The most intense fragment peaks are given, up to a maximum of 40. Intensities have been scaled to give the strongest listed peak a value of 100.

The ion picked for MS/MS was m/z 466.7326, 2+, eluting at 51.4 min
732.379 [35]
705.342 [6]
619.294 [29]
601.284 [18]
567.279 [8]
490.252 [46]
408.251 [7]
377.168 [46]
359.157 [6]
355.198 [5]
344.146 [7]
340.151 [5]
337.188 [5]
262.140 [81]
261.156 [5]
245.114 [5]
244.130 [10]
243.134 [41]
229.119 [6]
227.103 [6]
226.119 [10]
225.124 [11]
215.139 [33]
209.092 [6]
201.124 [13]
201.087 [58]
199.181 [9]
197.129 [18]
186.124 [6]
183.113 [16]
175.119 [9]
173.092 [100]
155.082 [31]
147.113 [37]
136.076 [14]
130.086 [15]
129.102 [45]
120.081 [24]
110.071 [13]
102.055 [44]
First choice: AELELDDK
Reliability: 0.99
Precursor error: +0.9 ppm | Intensity explained: 77% | Bonds covered: 6 of 7 | From protein: GMP synthase [glutamine-hydrolyzing] (guaA, Q8RDR4) | Measured neutral mass: 931.451 Da | Order taken from the database: A1-E2
Identified fragments: 147.11 -> y1; 262.14 -> y2; 377.17 -> y3; 490.25 -> y4; 619.29 -> y5; 732.38 -> y6; 201.09 -> b2; 129.10 -> y1-H2O; 130.09 -> y1-NH3; 244.13 -> y2-H2O; 245.11 -> y2-NH3; 359.16 -> y3-H2O; 601.28 -> y5-H2O; 173.09 -> a2; 201.12 -> int. LD-CO; 215.14 -> int. EL-CO; 225.12 -> int. EL-H2O; 229.12 -> int. LD; 243.13 -> int. EL; 344.15 -> int. LDD; 102.06 -> Imm-E

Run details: The sample originates from Fusobacterium nucleatum subsp. nucleatum ATCC 23726. Sample details: strain: ATCC 23726; material: cells; genome: NZ_CP028109.1. Peptides were generated by digestion with trypsin. MS/MS on Orbitrap Fusion, fragmentation by HCD.